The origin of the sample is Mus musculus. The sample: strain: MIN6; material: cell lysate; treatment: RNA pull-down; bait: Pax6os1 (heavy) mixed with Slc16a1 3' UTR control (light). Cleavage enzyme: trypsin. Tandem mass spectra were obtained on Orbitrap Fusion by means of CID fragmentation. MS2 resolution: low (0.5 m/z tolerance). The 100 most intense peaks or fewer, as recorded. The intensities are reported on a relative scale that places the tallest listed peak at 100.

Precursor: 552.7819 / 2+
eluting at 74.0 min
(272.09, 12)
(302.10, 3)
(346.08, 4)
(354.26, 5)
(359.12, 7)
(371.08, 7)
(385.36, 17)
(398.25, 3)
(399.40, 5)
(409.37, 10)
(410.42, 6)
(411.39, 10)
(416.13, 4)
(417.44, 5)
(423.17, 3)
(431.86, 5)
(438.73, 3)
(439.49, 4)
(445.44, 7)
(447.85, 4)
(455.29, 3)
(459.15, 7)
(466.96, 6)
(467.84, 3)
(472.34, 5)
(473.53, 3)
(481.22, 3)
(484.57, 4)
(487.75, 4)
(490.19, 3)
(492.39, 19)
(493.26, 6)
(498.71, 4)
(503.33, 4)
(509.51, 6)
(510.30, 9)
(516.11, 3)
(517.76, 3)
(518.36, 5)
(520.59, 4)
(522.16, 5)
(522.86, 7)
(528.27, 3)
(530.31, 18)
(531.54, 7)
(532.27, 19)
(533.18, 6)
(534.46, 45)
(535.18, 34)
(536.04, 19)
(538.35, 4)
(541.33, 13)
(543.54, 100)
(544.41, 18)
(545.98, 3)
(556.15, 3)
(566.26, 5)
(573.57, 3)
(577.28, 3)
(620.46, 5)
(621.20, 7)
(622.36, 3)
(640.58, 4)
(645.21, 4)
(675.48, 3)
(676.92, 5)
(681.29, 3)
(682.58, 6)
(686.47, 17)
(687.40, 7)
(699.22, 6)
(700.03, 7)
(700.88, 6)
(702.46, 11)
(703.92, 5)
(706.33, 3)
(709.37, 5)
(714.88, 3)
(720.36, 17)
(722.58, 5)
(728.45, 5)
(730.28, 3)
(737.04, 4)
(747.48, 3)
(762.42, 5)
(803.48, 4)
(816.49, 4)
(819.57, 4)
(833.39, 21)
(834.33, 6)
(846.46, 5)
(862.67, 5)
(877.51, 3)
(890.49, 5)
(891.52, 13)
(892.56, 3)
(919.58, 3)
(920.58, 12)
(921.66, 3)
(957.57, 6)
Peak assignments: 272.09 y2+ | 385.36 y3+ | 702.46 y6+ | 803.48 y7+ | 302.10 b3+ | 621.20 b6+ | 720.36 b7+ | 833.39 b8+ | 920.58 b9+ | 532.27 b5-H2O+ | 543.54 parent-H2O++ | 533.18 b5-H2O+ iso1 | 622.36 b6+ iso1 | 834.33 b8+ iso1 | 921.66 b9+ iso1
Candidate peptides: {"GDETFAVLSR(+10)": "near certain, 99%"}
Mods: a heavy SILAC label on R10 | Molecular formula: C41[13C]6H75N9[15N]4O17 | Calculated monoisotopic mass: 1103.5487 Da | Error: +0.5 ppm | Bond coverage: 6 of 9 | Source protein: 5'-nucleotidase domain containing 2 (Nt5dc2, A0A2I3BR81) | Measured neutral mass: 1103.549 Da | Stretches of unproven order: G1-E3, F5-A6